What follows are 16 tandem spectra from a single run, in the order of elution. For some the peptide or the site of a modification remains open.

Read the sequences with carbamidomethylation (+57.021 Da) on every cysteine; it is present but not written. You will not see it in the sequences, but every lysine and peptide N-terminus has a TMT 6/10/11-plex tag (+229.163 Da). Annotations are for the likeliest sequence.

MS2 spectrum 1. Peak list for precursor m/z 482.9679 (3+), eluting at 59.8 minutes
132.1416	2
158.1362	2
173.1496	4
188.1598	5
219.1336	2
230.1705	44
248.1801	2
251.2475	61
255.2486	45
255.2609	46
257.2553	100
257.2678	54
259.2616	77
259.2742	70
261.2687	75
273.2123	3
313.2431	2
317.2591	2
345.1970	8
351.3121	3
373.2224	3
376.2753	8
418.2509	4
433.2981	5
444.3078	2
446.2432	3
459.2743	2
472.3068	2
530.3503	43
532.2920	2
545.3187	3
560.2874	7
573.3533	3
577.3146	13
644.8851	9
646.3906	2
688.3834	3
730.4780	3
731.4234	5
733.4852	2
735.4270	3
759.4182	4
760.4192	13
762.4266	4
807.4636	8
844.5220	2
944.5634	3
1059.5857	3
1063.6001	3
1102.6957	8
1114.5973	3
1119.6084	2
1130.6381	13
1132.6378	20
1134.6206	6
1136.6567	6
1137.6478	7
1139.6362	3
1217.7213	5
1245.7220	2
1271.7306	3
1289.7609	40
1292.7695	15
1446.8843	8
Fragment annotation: intact tag = 230.1705 | y3 = 530.3503 | b1 = 345.1970 | y6 = 1102.6957 | precursor = 1446.8843 | y1 = 376.2753 | b3 = 560.2874 | y2 = 433.2981 | a2 = 418.2509 | b2 = 446.2432 | b4^2+ = 459.2743 | y4^2+ = 444.3078 | a3 = 532.2920
Assignment: DTNKPGK (confidence 90%)
Formula: C55[13C]12H114N13[15N]3O18
Species: Mytilus galloprovincialis
Residues whose order the peaks leave open: none

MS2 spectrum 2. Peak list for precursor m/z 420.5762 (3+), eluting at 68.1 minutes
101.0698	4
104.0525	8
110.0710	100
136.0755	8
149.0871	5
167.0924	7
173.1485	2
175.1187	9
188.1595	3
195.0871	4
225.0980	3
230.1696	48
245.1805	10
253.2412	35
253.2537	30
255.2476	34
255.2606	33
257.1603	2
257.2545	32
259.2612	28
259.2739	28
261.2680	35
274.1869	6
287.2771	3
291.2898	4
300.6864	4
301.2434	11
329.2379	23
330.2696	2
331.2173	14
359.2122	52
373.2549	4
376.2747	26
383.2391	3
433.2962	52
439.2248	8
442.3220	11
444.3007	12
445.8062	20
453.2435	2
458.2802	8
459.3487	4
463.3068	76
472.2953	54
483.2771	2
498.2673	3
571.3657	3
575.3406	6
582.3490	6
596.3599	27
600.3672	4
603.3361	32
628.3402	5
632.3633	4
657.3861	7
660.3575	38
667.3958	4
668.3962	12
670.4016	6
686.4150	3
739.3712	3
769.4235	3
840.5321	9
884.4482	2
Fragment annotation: Imm-H = 110.0710 | y2 = 463.3068 | b2 = 472.2953 | b1 = 359.2122 | intact tag = 230.1696 | b4 = 660.3575 | b3 = 603.3361 | y1 = 376.2747 | a1 = 331.2173 | a2 = 444.3007 | Imm-M = 104.0525 | y4 = 657.3861 | internal GH-CO = 167.0924 | a3 = 575.3406 | y3-H2O = 582.3490 | a4 = 632.3633 | y3 = 600.3672 | internal GH = 195.0871 | y3^2+ = 300.6864 | internal HS = 225.0980 | b6 = 884.4482
Assignment: ELMGHSK (confidence 99%)
Formula: C49[13C]8H96N12[15N]2O15S
Species: Mytilus galloprovincialis
Residues whose order the peaks leave open: none

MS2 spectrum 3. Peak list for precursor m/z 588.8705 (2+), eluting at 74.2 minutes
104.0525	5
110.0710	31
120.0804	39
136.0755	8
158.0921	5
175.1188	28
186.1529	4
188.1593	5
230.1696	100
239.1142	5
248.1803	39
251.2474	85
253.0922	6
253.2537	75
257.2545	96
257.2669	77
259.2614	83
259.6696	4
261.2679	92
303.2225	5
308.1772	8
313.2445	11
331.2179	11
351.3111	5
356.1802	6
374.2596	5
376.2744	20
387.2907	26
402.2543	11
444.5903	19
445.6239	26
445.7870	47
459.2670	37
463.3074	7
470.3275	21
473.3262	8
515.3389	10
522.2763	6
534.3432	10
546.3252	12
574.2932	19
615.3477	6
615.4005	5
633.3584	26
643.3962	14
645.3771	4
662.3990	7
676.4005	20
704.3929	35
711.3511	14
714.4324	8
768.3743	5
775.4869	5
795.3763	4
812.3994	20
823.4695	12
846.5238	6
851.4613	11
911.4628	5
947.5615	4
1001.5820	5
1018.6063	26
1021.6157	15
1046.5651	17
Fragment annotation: intact tag = 230.1696 | y1 = 376.2744 | b4 = 643.3962 | b2 = 402.2543 | b1 = 331.2179 | y3 = 534.3432 | b3 = 515.3389 | b5 = 714.4324 | y2 = 463.3074 | y4 = 662.3990 | y6 = 846.5238 | a2 = 374.2596 | a1 = 303.2225 | y5 = 775.4869 | a4 = 615.4005 | y4-NH3 = 645.3771
Assignment: TALQASK (confidence 90%)
Formula: C46[13C]8H95N11[15N]2O15
Species: Mytilus galloprovincialis
Residues whose order the peaks leave open: none

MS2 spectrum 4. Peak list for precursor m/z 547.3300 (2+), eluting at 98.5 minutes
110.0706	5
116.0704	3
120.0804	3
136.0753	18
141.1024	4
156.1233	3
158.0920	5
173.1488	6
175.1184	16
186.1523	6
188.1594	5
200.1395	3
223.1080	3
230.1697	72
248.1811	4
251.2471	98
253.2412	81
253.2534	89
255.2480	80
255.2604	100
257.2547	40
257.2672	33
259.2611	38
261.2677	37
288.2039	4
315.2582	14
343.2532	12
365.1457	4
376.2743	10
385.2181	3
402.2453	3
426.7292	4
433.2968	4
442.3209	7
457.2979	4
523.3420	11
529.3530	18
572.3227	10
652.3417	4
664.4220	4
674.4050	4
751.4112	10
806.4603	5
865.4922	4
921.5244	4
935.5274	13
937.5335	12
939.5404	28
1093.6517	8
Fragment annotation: intact tag = 230.1697 | b3 = 529.3530 | Imm-Y = 136.0753 | y1 = 175.1184 | a1 = 315.2582 | b1 = 343.2532 | y6 = 751.4112 | precursor = 1093.6517 | b2 = 442.3209 | y1-NH3 = 158.0920 | b5 = 806.4603 | y5 = 652.3417 | b4-H2O = 674.4050 | y2 = 288.2039 | y3 = 402.2453 | y3-NH3 = 385.2181
Assignment: IVSYNIR (confidence 90%)
Formula: C47[13C]4H85N12[15N]O13
Species: Mytilus galloprovincialis
Residues whose order the peaks leave open: none

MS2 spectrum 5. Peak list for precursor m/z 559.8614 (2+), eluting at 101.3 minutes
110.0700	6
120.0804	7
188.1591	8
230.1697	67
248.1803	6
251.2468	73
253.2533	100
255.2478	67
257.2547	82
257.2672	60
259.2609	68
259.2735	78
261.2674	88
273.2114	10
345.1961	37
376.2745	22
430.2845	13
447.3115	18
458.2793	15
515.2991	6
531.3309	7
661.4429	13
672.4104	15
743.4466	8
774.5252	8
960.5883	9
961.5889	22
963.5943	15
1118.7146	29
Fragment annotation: intact tag = 230.1697 | b1 = 345.1961 | precursor = 1118.7146 | b2 = 458.2793 | y5 = 661.4429 | a2 = 430.2845 | y6 = 774.5252 | Imm-F = 120.0804 | y4-NH3 = 531.3309
Assignment: DLLLFLR (confidence 20%) or DIILFLR (confidence 20%) or DIIIFIR (confidence 20%) or DILLFLR (confidence 20%)
Leucine and isoleucine cannot be told apart here.

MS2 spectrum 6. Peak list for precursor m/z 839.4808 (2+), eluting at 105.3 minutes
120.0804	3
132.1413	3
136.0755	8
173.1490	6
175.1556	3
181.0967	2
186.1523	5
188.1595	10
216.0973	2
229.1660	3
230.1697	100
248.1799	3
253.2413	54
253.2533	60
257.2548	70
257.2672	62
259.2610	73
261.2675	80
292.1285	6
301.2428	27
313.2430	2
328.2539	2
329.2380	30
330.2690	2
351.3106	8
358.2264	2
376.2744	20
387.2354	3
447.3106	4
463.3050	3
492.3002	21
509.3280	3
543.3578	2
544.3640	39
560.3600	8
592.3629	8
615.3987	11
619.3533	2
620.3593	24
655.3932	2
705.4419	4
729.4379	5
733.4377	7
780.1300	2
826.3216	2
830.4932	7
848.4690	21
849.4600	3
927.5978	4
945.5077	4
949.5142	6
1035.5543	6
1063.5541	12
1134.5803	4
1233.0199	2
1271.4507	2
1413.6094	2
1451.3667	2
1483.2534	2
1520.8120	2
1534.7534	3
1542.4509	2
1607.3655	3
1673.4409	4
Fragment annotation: intact tag = 230.1697 | y3 = 544.3640 | b1 = 329.2380 | a1 = 301.2428 | b3 = 620.3593 | b5 = 848.4690 | b2 = 492.3002 | y1 = 376.2744 | b7 = 1063.5541 | y4 = 615.3987 | Imm-Y = 136.0755 | a3 = 592.3629 | y6 = 830.4932 | b4 = 733.4377 | b6 = 949.5142 | y5 = 729.4379 | b8 = 1134.5803 | y2 = 447.3106 | a4 = 705.4419 | y7 = 945.5077
Assignment: VYQLDTNAPAK (confidence 99%)
Formula: C70[13C]8H126N16[15N]2O22
Species: Mytilus galloprovincialis
Residues whose order the peaks leave open: none

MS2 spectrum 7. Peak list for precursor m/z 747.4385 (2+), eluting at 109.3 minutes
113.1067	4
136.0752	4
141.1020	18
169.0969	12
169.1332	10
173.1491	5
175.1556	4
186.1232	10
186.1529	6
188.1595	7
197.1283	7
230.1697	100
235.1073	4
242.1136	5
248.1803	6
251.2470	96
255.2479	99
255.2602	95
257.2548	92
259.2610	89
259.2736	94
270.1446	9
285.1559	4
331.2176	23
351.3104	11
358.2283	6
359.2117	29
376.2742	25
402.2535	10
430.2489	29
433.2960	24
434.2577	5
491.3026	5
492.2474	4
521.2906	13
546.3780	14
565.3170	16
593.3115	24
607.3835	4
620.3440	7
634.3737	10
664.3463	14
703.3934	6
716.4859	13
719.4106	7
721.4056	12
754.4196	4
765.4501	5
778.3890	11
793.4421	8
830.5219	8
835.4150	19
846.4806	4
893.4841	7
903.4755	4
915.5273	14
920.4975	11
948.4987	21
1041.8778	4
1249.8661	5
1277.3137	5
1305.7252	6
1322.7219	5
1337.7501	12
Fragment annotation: intact tag = 230.1697 | b2 = 430.2489 | b1 = 359.2117 | y1 = 376.2742 | b3 = 593.3115 | y2 = 433.2960 | a1 = 331.2176 | b7 = 948.4987 | b6 = 835.4150 | a3 = 565.3170 | b4 = 664.3463 | y3 = 546.3780 | y5 = 716.4859 | a7 = 920.4975 | b5 = 778.3890 | a2 = 402.2535 | y6 = 830.5219 | Imm-Y = 136.0752 | internal NGL = 285.1559
Assignment: EAYANGLIGK (confidence 99%)
Formula: C62[13C]8H114N14[15N]2O19
Species: Mytilus galloprovincialis
Residues whose order the peaks leave open: none

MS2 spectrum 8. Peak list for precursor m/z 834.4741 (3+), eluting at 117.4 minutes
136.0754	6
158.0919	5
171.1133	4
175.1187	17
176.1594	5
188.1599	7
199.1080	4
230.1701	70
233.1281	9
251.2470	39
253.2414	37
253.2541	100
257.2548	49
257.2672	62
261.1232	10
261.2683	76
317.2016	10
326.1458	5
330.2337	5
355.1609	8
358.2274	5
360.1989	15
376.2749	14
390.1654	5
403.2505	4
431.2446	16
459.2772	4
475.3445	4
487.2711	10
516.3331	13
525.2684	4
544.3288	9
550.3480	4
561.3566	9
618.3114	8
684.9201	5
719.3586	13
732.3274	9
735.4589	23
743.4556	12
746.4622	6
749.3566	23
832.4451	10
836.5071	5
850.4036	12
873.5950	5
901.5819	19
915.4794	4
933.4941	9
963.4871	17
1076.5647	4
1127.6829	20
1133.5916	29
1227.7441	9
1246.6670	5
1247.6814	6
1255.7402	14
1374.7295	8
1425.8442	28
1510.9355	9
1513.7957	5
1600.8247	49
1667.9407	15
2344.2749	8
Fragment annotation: intact tag = 230.1701 | y14 = 1600.8247 | y10 = 1133.5916 | b9 = 1425.8442 | y6 = 749.3566 | b6 = 1127.6829 | b4 = 901.5819 | y1 = 175.1187 | y8 = 963.4871 | b2 = 431.2446 | y3 = 360.1989 | b7 = 1255.7402 | a3 = 516.3331 | y7 = 850.4036 | b1 = 317.2016 | b3 = 544.3288 | a7 = 1227.7441 | y6-NH3 = 732.3274 | internal PEQ = 355.1609 | y12 = 1374.7295 | Imm-Y = 136.0754 | internal PYE = 390.1654 | a4 = 873.5950 | b8^2+ = 684.9201 | y11 = 1246.6670 | y1-NH3 = 158.0919 | y9 = 1076.5647 | internal PEQIG = 525.2684 | a2 = 403.2505
Assignment: SNIKPEQIGIITPYEGQR (confidence 99%)
Formula: C106[13C]8H187N27[15N]2O33
Species: Mytilus galloprovincialis
Residues whose order the peaks leave open: P5-E6, P13-E15, G16-Q17

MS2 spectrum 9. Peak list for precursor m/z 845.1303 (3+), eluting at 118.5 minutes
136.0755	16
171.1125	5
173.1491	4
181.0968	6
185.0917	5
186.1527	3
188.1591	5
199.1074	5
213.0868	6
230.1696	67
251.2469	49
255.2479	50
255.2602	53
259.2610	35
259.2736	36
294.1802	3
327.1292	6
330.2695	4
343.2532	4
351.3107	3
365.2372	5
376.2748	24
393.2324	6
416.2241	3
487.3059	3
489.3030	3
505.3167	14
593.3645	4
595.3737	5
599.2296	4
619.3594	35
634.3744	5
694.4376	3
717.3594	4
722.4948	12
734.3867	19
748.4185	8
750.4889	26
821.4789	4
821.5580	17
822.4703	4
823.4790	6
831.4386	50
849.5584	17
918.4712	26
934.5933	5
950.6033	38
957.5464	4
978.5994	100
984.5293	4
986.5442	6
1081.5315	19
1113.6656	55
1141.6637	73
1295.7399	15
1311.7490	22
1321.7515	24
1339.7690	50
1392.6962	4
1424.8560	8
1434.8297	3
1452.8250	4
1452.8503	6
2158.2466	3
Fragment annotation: b4 = 978.5994 | b5 = 1141.6637 | intact tag = 230.1696 | a5 = 1113.6656 | b7 = 1339.7690 | y5 = 831.4386 | a4 = 950.6033 | y3 = 619.3594 | y6 = 918.4712 | b2 = 750.4889 | b7-H2O = 1321.7515 | y1 = 376.2748 | y7 = 1081.5315 | y4 = 734.3867 | a3 = 821.5580 | b3 = 849.5584 | Imm-Y = 136.0755 | y2 = 505.3167 | a2 = 722.4948 | a8 = 1424.8560 | b8 = 1452.8503 | b1 = 393.2324 | internal PT-H2O = 181.0968 | internal PD = 213.0868 | internal PDN = 327.1292 | internal PT = 199.1074 | internal PT-CO = 171.1125 | internal SP = 185.0917 | a1 = 365.2372 | y4-NH3 = 717.3594 | b8-H2O = 1434.8297 | y5^2+ = 416.2241 | y2-H2O = 487.3059
Assignment: YKVEYPTLYSPDNEK (confidence 99%)
Formula: C109[13C]12H184N21[15N]3O34
Species: Mytilus galloprovincialis
Residues whose order the peaks leave open: P6-T7

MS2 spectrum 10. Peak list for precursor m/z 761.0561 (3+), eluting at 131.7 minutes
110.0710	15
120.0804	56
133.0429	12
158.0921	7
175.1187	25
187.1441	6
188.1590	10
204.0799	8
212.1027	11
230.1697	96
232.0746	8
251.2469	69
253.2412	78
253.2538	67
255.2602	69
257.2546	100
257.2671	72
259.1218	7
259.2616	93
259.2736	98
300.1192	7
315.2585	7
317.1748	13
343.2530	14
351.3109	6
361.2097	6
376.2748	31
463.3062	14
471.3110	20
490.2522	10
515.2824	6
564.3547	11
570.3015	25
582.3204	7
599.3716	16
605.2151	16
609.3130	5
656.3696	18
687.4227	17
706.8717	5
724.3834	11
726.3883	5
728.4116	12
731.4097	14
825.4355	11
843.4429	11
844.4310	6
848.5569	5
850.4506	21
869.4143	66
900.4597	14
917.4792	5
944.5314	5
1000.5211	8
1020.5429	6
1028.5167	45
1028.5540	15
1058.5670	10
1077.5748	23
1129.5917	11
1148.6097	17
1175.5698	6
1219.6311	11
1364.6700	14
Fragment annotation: intact tag = 230.1697 | y7 = 869.4143 | Imm-F = 120.0804 | y4 = 570.3015 | y1 = 175.1187 | b2 = 490.2522 | y1-NH3 = 158.0921 | b1 = 361.2097 | b8^2+ = 706.8717
Assignment: METTTFKDPSDFTFR (confidence 90%)
Formula: C97[13C]8H159N21[15N]2O31S
Residues whose order the peaks leave open: T3-D8, P9-D11, F12-F14

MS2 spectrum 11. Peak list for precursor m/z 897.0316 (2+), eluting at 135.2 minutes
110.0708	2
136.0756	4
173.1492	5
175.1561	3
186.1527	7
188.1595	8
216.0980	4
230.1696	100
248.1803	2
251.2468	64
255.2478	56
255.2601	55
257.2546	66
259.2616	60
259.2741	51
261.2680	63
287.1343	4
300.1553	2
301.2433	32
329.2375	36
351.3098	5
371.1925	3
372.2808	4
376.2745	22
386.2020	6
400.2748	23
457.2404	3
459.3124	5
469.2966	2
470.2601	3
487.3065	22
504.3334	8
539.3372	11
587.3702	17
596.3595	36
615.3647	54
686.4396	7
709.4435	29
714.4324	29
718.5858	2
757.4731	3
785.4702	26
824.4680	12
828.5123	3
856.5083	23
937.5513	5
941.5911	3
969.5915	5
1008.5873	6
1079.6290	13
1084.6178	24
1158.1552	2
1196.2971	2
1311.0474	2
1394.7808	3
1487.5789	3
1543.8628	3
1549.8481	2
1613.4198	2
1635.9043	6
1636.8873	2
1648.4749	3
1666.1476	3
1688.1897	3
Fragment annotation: intact tag = 230.1696 | b4 = 615.3647 | y3 = 596.3595 | b1 = 329.2375 | a1 = 301.2433 | y4 = 709.4435 | b5 = 714.4324 | b6 = 785.4702 | b9 = 1084.6178 | b2 = 400.2748 | b7 = 856.5083 | y1 = 376.2745 | b3 = 487.3065 | a4 = 587.3702 | y8 = 1079.6290 | y5 = 824.4680 | y2 = 539.3372 | a5 = 686.4396 | y7 = 1008.5873 | internal ASQV = 386.2020 | b8 = 969.5915 | a3 = 459.3124 | y6 = 937.5513 | a2 = 372.2808 | Imm-Y = 136.0756 | internal ASQ = 287.1343 | internal AALD = 371.1925 | a7 = 828.5123 | a8 = 941.5911 | a6 = 757.4731 | internal ALD = 300.1553 | b3-H2O = 469.2966
Assignment: VASQVAALDIGYK (confidence 99%)
Formula: C76[13C]8H139N17[15N]2O23
Species: Mytilus galloprovincialis
Residues whose order the peaks leave open: none

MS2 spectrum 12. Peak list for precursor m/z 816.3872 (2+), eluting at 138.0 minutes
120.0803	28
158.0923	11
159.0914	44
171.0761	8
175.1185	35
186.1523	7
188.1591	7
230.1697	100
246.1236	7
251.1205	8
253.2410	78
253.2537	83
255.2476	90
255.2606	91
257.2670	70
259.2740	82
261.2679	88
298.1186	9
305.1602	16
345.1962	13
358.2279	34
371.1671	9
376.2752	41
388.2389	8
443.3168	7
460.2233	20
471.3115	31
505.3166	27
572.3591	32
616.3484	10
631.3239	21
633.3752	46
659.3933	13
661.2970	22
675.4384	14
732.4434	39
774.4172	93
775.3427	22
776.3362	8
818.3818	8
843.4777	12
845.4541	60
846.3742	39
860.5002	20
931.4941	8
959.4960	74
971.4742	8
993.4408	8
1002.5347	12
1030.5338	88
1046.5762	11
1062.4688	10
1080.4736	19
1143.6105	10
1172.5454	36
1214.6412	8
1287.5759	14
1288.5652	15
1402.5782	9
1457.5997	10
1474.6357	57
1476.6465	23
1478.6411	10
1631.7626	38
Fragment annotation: intact tag = 230.1697 | b6 = 846.3742 | precursor = 1631.7626 | y10 = 1172.5454 | y1 = 175.1185 | Imm-F = 120.0803 | b5 = 775.3427 | b4 = 661.2970 | b2 = 460.2233 | b8 = 1080.4736 | y2-NH3 = 305.1602 | y11 = 1287.5759 | b1 = 345.1962 | y1-NH3 = 158.0923 | b8-H2O = 1062.4688 | y8 = 971.4742 | a6 = 818.3818 | b7 = 993.4408
Assignment: DDSNNAFSVMFR (confidence 99%)
Formula: C67[13C]4H107N18[15N]O23S
Species: Mytilus galloprovincialis
Residues whose order the peaks leave open: S3-N4, V9-F11
Looks chimeric with: QITSDANALATSWQVQEK (3+), giving y1 = 376.2752 | b2 = 471.3115 | y2 = 505.3166 | b3 = 572.3591 | y3 = 633.3752 | b4 = 659.3933 | y4 = 732.4434 | b5 = 774.4172 | b6 = 845.4541 | y5 = 860.5002 | b7 = 959.4960 | b8 = 1030.5338 | y6 = 1046.5762 | b9 = 1143.6105

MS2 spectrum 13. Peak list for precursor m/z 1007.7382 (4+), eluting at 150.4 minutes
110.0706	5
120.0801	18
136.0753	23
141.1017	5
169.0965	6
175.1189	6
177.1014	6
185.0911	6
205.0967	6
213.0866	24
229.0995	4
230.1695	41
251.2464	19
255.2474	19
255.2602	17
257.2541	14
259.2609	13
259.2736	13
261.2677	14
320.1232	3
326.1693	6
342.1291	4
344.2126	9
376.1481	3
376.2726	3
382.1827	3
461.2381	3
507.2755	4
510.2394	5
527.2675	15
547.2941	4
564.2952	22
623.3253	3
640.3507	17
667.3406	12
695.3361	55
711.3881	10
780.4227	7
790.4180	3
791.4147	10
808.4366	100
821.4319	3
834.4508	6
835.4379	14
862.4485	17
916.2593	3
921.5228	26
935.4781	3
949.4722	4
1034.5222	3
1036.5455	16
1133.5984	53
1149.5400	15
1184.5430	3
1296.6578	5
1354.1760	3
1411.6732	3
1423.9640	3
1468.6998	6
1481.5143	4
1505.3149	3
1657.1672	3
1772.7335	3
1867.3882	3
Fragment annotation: b4 = 695.3361 | y11 = 1133.5984 | intact tag = 230.1695 | y9 = 921.5228 | internal PD = 213.0866 | Imm-Y = 136.0753 | b3 = 564.2952 | Imm-F = 120.0801 | internal PEDYK = 862.4485 | y6 = 640.3507 | y10 = 1036.5455 | b8 = 1149.5400 | y5 = 527.2675 | b10^2+ = 835.4379 | a4 = 667.3406 | y8-NH3 = 791.4147 | y7 = 711.3881 | b1 = 344.2126 | internal PA = 169.0965 | y14 = 1468.6998 | internal PD-CO = 185.0911 | internal PDL = 326.1693 | y1 = 175.1189 | internal GF-CO = 177.1014 | internal GF = 205.0967 | y12 = 1296.6578 | Imm-H = 110.0706 | internal PA-CO = 141.1017 | y5-NH3 = 510.2394 | b2 = 507.2755 | b12^2+ = 949.4722 | internal PED = 342.1291 | internal PAIGAH = 547.2941 | internal PM = 229.0995 | internal FGD = 320.1232 | y6-NH3 = 623.3253 | b7 = 1034.5222 | b5-H2O = 790.4180 | y3-NH3 = 382.1827 | internal DYP = 376.1481 | y13 = 1411.6732
Assignment: NYGMIPEDYKPMANDGTGFGDYPDLPAIGAHSR (confidence 99%)
Formula: C173[13C]8H269N43[15N]2O55S2
Residues whose order the peaks leave open: I5-E7, Y9-K10, P11-M12, A13-F19, L25-P26, G29-S32

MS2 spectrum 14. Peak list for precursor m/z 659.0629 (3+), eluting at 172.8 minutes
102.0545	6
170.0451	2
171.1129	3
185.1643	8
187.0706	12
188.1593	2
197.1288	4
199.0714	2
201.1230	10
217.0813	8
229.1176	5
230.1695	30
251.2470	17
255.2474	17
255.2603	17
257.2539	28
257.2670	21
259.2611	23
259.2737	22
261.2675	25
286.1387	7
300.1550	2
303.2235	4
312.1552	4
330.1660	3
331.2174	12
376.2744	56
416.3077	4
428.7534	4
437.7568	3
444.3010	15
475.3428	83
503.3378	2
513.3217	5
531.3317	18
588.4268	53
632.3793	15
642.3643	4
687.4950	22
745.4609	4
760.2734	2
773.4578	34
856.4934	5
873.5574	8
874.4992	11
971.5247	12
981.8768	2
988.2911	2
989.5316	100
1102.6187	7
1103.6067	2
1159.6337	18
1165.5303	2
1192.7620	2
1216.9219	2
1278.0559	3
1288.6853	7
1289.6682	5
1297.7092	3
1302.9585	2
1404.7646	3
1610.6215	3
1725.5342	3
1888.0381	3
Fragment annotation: b7 = 989.5316 | y2 = 475.3428 | y1 = 376.2744 | y3 = 588.4268 | b5 = 773.4578 | intact tag = 230.1695 | y4 = 687.4950 | b9 = 1159.6337 | b3 = 531.3317 | b2 = 444.3010 | internal GE = 187.0706 | b7-H2O = 971.5247 | b1 = 331.2174 | b6 = 874.4992 | internal IS = 201.1230 | internal SE = 217.0813 | y6 = 873.5574 | b8 = 1102.6187 | internal DLG = 286.1387 | b10 = 1288.6853 | Imm-E = 102.0545 | b3-H2O = 513.3217 | internal DL = 229.1176 | b6-H2O = 856.4934 | a2 = 416.3077 | b4-H2O = 642.3643 | a1 = 303.2235 | internal ISE-H2O = 312.1552 | a5 = 745.4609 | internal ISE = 330.1660 | internal LG = 171.1129 | internal SE-H2O = 199.0714 | a3 = 503.3378 | internal LGE = 300.1550
Assignment: TISELTDLGEVIVK (confidence 99%)
Formula: C83[13C]8H157N17[15N]2O28
Species: Mytilus galloprovincialis
Residues whose order the peaks leave open: E4-L5

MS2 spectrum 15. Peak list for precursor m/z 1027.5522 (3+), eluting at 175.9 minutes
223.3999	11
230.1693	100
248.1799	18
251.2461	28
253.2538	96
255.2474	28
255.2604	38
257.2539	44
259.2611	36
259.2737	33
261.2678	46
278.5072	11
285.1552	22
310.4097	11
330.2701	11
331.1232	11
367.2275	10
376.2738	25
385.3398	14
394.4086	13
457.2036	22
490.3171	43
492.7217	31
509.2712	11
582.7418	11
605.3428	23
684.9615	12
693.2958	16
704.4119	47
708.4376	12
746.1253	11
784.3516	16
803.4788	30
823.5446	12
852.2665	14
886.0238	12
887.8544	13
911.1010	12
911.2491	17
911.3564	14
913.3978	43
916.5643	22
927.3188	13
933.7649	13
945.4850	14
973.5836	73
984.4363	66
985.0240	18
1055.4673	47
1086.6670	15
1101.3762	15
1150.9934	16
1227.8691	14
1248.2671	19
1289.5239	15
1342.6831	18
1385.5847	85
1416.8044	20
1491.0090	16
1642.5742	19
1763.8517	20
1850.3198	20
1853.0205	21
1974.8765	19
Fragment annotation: intact tag = 230.1693 | b11 = 1385.5847 | y7 = 973.5836 | b6 = 984.4363 | b7 = 1055.4673 | y4 = 704.4119 | y2 = 490.3171 | b5 = 913.3978 | b6^2+ = 492.7217 | y5 = 803.4788 | y1 = 376.2738 | y3 = 605.3428 | internal VQG = 285.1552 | y6 = 916.5643 | b5^2+ = 457.2036 | b11^2+ = 693.2958 | b4 = 784.3516 | y8 = 1086.6670 | internal GGTD = 331.1232 | b1 = 367.2275
Assignment: HCQEEAAGGTDLVQGVLLGLVVDNK (confidence 99%)
Formula: C127[13C]8H224N34[15N]2O43S
Residues whose order the peaks leave open: C2-E4, G8-D11, L12-L17

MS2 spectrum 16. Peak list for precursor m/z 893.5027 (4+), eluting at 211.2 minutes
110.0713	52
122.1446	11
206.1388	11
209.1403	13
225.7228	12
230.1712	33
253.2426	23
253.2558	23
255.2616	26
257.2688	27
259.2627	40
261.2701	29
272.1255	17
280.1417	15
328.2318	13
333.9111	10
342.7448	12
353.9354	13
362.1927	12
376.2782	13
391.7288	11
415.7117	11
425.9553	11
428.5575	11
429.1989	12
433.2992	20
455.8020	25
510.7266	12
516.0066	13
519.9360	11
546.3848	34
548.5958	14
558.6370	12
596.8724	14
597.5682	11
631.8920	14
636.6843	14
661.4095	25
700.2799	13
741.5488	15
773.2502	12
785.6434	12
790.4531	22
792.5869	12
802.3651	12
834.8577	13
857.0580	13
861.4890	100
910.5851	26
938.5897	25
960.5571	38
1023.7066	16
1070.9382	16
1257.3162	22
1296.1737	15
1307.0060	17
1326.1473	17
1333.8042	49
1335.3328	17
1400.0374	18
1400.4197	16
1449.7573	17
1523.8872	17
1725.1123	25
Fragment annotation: y6 = 861.4890 | Imm-H = 110.0713 | b9 = 1333.8042 | y7 = 960.5571 | y3 = 546.3848 | intact tag = 230.1712 | b4 = 938.5897 | y4 = 661.4095 | y5 = 790.4531 | y2 = 433.2992 | internal GVD = 272.1255 | internal AAH = 280.1417 | b8^2+ = 631.8920 | y1 = 376.2782 | internal LADE = 429.1989
Assignment: KFGFPVGAATLADEVGVDVAAHVAEDLGK (confidence 90%)
Formula: C154[13C]12H263N36[15N]3O47
Species: Mytilus galloprovincialis
Residues whose order the peaks leave open: K1-F4, P5-A8, T10-H22

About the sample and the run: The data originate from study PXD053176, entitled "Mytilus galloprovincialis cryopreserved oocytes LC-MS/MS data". Sample: Mytilus galloprovincialis. The sample: material: oocytes; multiplexed conditions: seawater control, DMSO 1.5 M, ethylene glycol 1.5 M, each cryoprotectant with flash freezing or monitored slow freezing; fraction: 5. The enzyme used for digestion was trypsin. Mass spectrometer used: LTQ Orbitrap Elite.